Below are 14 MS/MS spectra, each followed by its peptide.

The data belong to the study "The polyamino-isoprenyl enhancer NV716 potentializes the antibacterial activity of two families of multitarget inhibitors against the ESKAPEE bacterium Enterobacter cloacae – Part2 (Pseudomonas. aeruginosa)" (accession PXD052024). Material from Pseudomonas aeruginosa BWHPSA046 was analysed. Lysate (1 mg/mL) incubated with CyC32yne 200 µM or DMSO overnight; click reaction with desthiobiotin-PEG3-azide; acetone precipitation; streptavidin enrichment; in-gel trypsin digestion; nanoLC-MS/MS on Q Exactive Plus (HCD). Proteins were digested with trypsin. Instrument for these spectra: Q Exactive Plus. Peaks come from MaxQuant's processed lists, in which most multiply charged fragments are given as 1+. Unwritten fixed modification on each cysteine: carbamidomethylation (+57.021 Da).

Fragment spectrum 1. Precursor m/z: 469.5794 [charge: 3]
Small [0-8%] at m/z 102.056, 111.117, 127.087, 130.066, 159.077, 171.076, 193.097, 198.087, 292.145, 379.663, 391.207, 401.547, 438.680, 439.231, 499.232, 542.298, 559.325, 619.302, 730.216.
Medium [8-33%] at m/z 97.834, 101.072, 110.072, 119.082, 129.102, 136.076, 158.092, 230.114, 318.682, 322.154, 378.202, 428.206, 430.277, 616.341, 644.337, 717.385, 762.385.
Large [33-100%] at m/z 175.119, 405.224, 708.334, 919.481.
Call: KGSASTSATGEAAIR - 90%
Marked peaks: 102.06 -> Imm-E | 158.09 -> y1-NH3 | 175.12 -> y1 | 230.11 -> int(ATG) | 430.28 -> y4 | 542.30 -> y5-NH3 | 559.33 -> y5 | 616.34 -> y6 | 619.30 -> b7 | 717.39 -> y7

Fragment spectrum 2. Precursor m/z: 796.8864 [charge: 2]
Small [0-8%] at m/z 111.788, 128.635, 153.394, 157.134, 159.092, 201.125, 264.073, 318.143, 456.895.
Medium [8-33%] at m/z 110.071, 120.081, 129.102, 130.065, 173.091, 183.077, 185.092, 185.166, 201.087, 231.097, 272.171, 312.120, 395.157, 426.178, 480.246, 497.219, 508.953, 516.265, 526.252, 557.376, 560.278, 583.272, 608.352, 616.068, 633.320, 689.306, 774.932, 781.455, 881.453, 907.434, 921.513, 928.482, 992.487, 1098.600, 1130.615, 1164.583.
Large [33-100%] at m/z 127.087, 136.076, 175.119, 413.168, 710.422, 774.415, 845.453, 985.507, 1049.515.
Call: EAETLGM[Oxidation]APELM[Oxidation]LR - 90%
Marked peaks: 173.09 -> a2 | 175.12 -> y1 | 183.08 -> b2-H2O | 201.09 -> b2 | 312.12 -> b3-H2O | 413.17 -> b4-H2O | 526.25 -> b5-H2O | 583.27 -> b6-H2O | 710.42 -> y6-CH4SO | 774.42 -> y6 | 781.46 -> y7-CH4SO | 845.45 -> y7 | 985.51 -> y9-CH4SO | 992.49 -> y8 | 1049.52 -> y9 | 1098.60 -> y10-CH4SO

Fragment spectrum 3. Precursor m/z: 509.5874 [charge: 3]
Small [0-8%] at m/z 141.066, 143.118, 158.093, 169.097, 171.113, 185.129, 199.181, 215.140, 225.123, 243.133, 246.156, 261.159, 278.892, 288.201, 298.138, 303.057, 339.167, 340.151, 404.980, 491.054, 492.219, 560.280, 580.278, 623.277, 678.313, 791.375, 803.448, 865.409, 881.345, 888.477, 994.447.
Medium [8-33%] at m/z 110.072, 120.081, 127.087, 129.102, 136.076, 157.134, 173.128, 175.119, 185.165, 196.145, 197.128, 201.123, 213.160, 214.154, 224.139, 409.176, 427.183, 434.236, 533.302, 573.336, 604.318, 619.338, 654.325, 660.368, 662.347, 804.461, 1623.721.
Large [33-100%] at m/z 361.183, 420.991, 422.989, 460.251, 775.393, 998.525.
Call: LEQHDLEEVASTR - 90%
Marked peaks: 110.07 -> Imm-H | 158.09 -> y1-NH3 | 175.12 -> y1 | 215.14 -> a2 | 225.12 -> b2-H2O | 243.13 -> b2 | 434.24 -> y4 | 533.30 -> y5 | 623.28 -> b5 | 662.35 -> y6 | 791.38 -> y7 | 865.41 -> b7 | 994.45 -> b8

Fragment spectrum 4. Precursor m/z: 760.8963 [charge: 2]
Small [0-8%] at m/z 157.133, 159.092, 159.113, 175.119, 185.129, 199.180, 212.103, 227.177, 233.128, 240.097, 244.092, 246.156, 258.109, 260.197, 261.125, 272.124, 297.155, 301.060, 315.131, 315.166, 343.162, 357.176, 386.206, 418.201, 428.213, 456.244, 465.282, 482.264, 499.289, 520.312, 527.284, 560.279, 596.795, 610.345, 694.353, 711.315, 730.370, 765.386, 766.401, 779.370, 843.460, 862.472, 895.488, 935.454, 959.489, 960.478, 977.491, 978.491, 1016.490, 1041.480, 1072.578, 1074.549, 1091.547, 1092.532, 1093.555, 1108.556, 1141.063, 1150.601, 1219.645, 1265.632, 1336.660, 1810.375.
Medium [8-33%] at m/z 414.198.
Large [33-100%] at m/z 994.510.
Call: IAADGVPNYFGLQR - 90%
Marked peaks: 157.13 -> a2 | 175.12 -> y1 | 185.13 -> b2 | 212.10 -> int(PN) | 244.09 -> int(ADG) | 258.11 -> int(AAD) | 272.12 -> int(DGV) | 315.13 -> int(AADG) | 343.16 -> int(ADGV) | 428.21 -> b5 | 499.29 -> a6 | 527.28 -> b6 | 977.49 -> y8-NH3 | 978.49 -> y8-NH3 M+1 | 994.51 -> y8 | 1150.60 -> y10 | 1265.63 -> y11 | 1336.66 -> y12

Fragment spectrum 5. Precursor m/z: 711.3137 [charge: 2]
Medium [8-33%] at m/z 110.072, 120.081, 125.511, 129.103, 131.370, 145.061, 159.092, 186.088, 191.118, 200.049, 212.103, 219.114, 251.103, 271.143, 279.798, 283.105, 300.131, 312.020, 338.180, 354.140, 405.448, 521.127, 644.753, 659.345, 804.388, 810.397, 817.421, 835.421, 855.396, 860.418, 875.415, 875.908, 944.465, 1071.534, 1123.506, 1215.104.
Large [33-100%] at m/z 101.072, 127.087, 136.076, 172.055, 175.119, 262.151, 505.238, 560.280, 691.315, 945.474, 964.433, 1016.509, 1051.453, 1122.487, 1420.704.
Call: GNQASCLWAGDSR - 99%
Marked peaks: 101.07 -> Imm-Q | 159.09 -> Imm-W | 175.12 -> y1 | 262.15 -> y2 | 283.11 -> b3-NH3 | 300.13 -> b3 | 354.14 -> b4-NH3 | 505.24 -> y5 | 691.32 -> y6 | 804.39 -> y7 | 964.43 -> y8 | 1051.45 -> y9 | 1122.49 -> y10

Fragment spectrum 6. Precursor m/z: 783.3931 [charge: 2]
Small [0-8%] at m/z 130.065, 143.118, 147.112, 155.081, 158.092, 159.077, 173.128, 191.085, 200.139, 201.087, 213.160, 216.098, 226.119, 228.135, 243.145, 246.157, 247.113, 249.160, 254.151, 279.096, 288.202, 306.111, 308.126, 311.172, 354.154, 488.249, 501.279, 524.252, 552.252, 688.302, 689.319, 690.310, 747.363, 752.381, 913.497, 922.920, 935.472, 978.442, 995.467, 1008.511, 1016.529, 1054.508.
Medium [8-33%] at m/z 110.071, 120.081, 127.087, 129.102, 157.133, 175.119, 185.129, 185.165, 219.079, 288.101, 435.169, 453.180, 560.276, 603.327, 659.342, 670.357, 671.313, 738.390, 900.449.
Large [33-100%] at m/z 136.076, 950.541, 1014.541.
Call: M[Oxidation]ASFVPTNVPIAM[Oxidation]R - 90%
Marked peaks: 120.08 -> Imm-F | 155.08 -> b2-CH4SO | 158.09 -> y1-NH3 | 175.12 -> y1 | 191.09 -> a2 | 219.08 -> b2 | 288.10 -> b3-H2O | 306.11 -> b3 | 311.17 -> int(NVP) | 435.17 -> b4-H2O | 453.18 -> b4 | 488.25 -> b5-CH4SO | 524.25 -> a5 | 552.25 -> b5 | 603.33 -> y5 | 950.54 -> y9-CH4SO | 1014.54 -> y9

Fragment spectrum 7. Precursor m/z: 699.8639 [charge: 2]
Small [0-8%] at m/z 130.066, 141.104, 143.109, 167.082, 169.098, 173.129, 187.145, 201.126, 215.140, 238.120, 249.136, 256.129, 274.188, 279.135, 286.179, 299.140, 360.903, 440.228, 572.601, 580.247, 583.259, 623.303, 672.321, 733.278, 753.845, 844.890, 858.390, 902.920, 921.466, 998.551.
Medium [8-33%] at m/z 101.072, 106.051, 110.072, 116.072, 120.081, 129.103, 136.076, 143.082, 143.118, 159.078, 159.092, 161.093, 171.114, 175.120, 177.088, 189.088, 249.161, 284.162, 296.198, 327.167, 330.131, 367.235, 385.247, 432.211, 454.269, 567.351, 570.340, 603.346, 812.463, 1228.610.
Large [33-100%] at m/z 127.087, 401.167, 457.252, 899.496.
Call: AVDDVSLEIPANR - 99%
Marked peaks: 143.12 -> a2 | 171.11 -> b2 | 175.12 -> y1 | 330.13 -> int(VDD) | 401.17 -> b4 | 440.23 -> y4-NH3 | 457.25 -> y4 | 570.34 -> y5 | 812.46 -> y7 | 899.50 -> y8 | 998.55 -> y9 | 1228.61 -> y11

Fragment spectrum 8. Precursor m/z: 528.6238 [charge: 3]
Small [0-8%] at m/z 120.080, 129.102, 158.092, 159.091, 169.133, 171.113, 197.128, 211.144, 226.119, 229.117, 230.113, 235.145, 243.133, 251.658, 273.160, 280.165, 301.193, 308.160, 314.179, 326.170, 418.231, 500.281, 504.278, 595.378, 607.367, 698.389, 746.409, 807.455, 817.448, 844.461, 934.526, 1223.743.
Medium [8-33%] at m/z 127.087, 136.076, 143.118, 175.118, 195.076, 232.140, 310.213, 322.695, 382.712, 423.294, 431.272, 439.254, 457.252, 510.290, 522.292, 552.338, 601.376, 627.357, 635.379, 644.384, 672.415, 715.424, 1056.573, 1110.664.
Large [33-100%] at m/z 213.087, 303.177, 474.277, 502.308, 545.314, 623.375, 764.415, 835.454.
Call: DLPIPVTRGMITDR - 90%
Marked peaks: 158.09 -> y1-NH3 | 175.12 -> y1 | 229.12 -> b2 | 308.16 -> b3-H2O | 326.17 -> b3 | 439.25 -> b4 | 504.28 -> y4 | 635.38 -> b6

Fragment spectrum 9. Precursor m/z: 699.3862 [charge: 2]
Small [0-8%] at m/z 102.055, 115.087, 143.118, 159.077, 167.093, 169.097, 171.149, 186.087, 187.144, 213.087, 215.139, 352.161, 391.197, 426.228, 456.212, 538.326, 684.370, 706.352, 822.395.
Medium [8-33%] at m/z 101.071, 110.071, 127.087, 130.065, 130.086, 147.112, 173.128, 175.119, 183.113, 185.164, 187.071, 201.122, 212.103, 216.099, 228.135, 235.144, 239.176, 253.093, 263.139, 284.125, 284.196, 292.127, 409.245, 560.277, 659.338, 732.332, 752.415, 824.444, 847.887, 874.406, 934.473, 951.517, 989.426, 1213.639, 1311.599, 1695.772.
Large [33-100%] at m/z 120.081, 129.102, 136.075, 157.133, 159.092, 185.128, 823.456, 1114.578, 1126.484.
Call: ALVYQATELYVK - 99%
Marked peaks: 101.07 -> Imm-Q | 102.06 -> Imm-E | 129.10 -> y1-H2O | 130.09 -> y1-NH3 | 136.08 -> Imm-Y | 147.11 -> y1 | 157.13 -> a2 | 185.13 -> b2 | 235.14 -> int(VY-CO) | 263.14 -> int(VY) | 284.20 -> b3 | 292.13 -> int(YQ) | 391.20 -> int(VYQ) | 409.25 -> y3 | 752.42 -> y6 | 823.46 -> y7 | 951.52 -> y8 | 1114.58 -> y9 | 1213.64 -> y10

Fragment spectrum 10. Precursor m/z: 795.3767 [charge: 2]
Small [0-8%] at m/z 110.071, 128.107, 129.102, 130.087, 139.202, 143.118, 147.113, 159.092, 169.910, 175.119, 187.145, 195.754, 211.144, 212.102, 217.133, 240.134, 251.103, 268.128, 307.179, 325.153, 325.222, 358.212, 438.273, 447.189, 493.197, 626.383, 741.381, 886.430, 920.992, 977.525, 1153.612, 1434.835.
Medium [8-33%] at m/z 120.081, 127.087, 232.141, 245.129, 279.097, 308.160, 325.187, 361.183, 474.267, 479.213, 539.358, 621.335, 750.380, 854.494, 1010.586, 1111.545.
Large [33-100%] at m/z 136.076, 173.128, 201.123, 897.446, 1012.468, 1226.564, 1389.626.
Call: SIYDVDFEFIEGR - 99%
Marked peaks: 120.08 -> Imm-F | 136.08 -> Imm-Y | 173.13 -> a2 | 175.12 -> y1 | 201.12 -> b2 | 232.14 -> y2 | 251.10 -> int(YD-CO) | 279.10 -> int(YD) | 361.18 -> y3 | 474.27 -> y4 | 479.21 -> b4 | 621.34 -> y5 | 750.38 -> y6 | 897.45 -> y7 | 1012.47 -> y8 | 1111.55 -> y9 | 1226.56 -> y10 | 1389.63 -> y11

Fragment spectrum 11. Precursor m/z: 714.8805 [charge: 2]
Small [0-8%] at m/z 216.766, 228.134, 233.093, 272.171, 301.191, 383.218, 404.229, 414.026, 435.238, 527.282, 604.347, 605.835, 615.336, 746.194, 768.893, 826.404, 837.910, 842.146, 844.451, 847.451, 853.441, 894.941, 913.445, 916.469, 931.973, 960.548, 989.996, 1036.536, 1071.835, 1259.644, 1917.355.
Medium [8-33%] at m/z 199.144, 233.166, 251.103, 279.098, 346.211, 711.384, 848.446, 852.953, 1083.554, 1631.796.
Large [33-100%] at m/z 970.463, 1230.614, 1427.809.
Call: VVFIGSDYIYPR - 99%
Marked peaks: 199.14 -> b2 | 251.10 -> int(DY-CO) | 272.17 -> y2 | 279.10 -> int(DY) | 346.21 -> b3 | 435.24 -> y3 | 711.38 -> y5 | 826.40 -> y6 | 913.45 -> y7 | 970.46 -> y8 | 1083.55 -> y9 | 1230.61 -> y10

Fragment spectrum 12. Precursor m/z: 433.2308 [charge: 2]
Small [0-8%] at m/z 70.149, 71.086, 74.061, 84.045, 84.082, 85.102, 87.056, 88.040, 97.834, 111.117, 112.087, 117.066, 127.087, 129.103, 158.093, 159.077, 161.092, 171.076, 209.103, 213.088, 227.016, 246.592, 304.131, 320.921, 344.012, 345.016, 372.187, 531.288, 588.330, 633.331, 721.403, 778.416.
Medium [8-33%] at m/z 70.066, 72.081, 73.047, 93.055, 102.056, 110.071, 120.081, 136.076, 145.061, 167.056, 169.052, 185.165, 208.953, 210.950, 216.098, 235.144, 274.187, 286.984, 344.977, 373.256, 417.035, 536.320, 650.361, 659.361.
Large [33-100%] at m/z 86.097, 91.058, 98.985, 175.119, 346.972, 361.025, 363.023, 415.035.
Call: SGANYVVR - 99%
Marked peaks: 72.08 -> Imm-V | 87.06 -> Imm-N | 112.09 -> Imm-R-NH3 | 117.07 -> a2 | 136.08 -> Imm-Y | 145.06 -> b2 | 158.09 -> y1-NH3 | 175.12 -> y1 | 216.10 -> b3 | 274.19 -> y2 | 373.26 -> y3 | 536.32 -> y4 | 633.33 -> y5-NH3 | 650.36 -> y5 | 721.40 -> y6 | 778.42 -> y7

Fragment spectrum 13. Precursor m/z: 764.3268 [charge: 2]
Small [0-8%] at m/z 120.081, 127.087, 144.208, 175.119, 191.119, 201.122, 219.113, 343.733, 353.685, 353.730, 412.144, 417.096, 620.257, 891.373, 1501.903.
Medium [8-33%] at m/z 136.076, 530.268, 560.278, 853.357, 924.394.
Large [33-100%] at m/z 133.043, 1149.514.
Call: AFCPQACYSGGPGR - 90%
Marked peaks: 120.08 -> Imm-F | 133.04 -> Imm-C(cam) | 136.08 -> Imm-Y | 175.12 -> y1 | 191.12 -> a2 | 219.11 -> b2 | 530.27 -> y6 | 853.36 -> y8 | 924.39 -> y9 | 1149.51 -> y11

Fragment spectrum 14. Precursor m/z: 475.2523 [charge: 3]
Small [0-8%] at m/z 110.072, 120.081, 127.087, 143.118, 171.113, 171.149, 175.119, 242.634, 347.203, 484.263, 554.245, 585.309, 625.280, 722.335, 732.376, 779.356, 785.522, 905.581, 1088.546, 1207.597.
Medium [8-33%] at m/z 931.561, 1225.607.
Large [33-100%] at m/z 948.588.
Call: VVHGGELFTHATR - 99%
Marked peaks: 110.07 -> Imm-H | 120.08 -> Imm-F | 171.15 -> a2 | 175.12 -> y1 | 242.63 -> y4(2+) | 347.20 -> y3 | 484.26 -> y4 | 585.31 -> y5 | 732.38 -> y6 | 1088.55 -> y10 | 1207.60 -> y11-H2O | 1225.61 -> y11